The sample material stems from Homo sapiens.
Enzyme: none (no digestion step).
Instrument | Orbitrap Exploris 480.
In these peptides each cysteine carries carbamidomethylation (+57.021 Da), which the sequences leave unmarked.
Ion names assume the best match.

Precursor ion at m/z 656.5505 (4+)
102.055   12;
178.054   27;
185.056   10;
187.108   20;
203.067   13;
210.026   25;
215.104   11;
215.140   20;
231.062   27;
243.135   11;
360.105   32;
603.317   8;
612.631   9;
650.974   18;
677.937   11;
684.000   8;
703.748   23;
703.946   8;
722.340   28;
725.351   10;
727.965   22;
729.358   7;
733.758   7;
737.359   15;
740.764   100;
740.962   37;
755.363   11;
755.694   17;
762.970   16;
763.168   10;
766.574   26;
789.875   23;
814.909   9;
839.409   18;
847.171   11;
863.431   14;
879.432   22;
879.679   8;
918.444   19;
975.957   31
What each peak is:
- 603.317: y(11)++
- 725.351: y(13)++
- 789.875: y(14)++
- 839.409: y(15)++
- 918.444: y(17)++
- 612.631: y(17)+++
- 975.957: y(18)++
- 650.974: y(18)+++
- 684.000: y(19)+++
- 722.340: y(20)+++
- 755.363: y(21)+++
- 231.062: b(2)+
- 360.105: b(3)+
- 203.067: a(2)+
- 102.055: immonium E
- 755.694: y(21)+++ isotope
Ranking:
- DDEVDVDGTVEEDLGKSREGSRTD | 0.90
Mods: none; Chemical formula: C103H167N31O49; Monoisotopic mass: 2622.1529 Da; Precursor mass error: +7.6 ppm; Matched intensity: 38%; Backbone bonds with an ion: 10 of 23; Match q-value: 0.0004; Taxon: Homo sapiens; Neutral mass: 2622.173 Da